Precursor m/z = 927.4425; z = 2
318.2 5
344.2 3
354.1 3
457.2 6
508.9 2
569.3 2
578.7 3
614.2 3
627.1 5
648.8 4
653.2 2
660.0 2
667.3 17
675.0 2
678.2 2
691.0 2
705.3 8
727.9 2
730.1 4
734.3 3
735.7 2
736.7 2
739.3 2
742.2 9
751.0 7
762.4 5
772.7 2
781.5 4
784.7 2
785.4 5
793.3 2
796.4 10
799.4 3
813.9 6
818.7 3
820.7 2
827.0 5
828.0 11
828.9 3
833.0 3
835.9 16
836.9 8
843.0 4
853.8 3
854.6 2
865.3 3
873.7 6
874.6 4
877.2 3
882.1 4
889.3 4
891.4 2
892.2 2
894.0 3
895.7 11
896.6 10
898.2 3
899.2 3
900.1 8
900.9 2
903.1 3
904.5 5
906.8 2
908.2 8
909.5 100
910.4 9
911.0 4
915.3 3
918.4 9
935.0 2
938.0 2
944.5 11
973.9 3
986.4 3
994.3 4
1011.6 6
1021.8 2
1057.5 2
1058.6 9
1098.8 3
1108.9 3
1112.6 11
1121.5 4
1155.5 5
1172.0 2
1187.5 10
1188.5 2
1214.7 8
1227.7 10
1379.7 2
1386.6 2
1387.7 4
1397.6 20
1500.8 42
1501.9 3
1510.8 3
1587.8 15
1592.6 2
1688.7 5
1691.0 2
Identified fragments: 344.2 b1, 354.1 y3, 457.2 b2, 627.1 y5, 667.3 b4, 742.2 y6, 796.4 b5, 918.4 precursor-H2O^2, 944.5 y8, 1011.6 b7, 1058.6 y9, 1112.6 b8, 1187.5 y10, 1188.5 y10 M+1, 1227.7 b9, 1379.7 y12-H2O, 1387.7 b10, 1397.6 y12, 1500.8 b11, 1501.9 b11 M+1, 1510.8 y13, 1587.8 b12, 1688.7 b13
Best candidate: (tmt)-NLPIENTTDC(cam)LSTM(ox)
Match confidence: confident, 99%
Modifications: a TMT 6/10/11-plex tag on the N-terminus, carbamidomethylation on C10 and oxidation on M14 | Theoretical neutral mass: 1852.8750 Da | Error: -2.4 ppm | Explained intensity: 35% | Bond coverage: 12 of 13 | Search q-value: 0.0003 | Measured neutral mass: 1852.870 Da | Cleavage: one end was not made by the enzyme | Order not fixed by the main ion series: P3-I4

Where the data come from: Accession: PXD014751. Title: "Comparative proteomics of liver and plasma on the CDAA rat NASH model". Biological source: Rattus norvegicus. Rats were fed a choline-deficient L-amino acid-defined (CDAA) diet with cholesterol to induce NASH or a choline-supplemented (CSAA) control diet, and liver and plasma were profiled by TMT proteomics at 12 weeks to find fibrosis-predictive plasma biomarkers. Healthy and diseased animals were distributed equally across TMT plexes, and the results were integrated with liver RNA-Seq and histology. Sample details: strain: Han Wistar (RjHan:WI); time: 12 weeks on diet; diet: CDAA and CSAA animals mixed in one TMT plex. The peptides come from proteins digested with trypsin. Instrument used: Orbitrap Fusion Lumos. Fragmentation used: CID. Fragment masses are of low resolution, good to about 0.5 m/z.